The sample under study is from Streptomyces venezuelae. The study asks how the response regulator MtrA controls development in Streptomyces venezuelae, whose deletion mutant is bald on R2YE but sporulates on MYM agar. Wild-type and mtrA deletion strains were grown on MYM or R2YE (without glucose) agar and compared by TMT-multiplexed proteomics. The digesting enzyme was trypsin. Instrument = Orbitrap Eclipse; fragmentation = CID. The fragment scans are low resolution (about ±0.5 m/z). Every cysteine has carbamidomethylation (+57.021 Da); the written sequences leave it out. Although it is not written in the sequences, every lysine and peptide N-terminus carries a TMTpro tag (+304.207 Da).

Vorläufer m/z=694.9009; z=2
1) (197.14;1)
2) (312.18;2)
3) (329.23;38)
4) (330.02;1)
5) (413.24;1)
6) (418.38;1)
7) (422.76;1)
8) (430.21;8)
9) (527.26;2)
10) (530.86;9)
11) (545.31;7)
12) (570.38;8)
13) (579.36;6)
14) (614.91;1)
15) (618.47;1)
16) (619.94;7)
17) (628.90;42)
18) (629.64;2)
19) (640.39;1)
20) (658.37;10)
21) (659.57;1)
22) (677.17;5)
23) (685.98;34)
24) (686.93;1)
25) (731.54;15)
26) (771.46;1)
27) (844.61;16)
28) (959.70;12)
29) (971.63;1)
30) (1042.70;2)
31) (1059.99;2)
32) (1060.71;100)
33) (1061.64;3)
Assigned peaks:
- y3, 329.23
- y4, 430.21
- y5, 545.31
- y6, 658.37
- b1, 418.38
- b3, 618.47
- b4, 731.54
- b5, 844.61
- b6, 959.70
- b7, 1060.71
- y3-NH3, 312.18
- y6-H2O, 640.39
- b7-H2O, 1042.70
- parent-H2O^2+, 685.98
- y6 isotope, 659.57
- b7 isotope, 1061.64
First choice: IEAILDTPVN 99%
Theoretical neutral mass: 1387.7883 Da; Share of listed intensity explained: 73%; Protein match: Nicotinate-nucleotide--dimethylbenzimidazole phosphoribosyltransferase (cobT, A0A5P2C401); Position in protein: 868-877; Organism: Streptomyces venezuelae; Precursor neutral mass: 1387.787 Da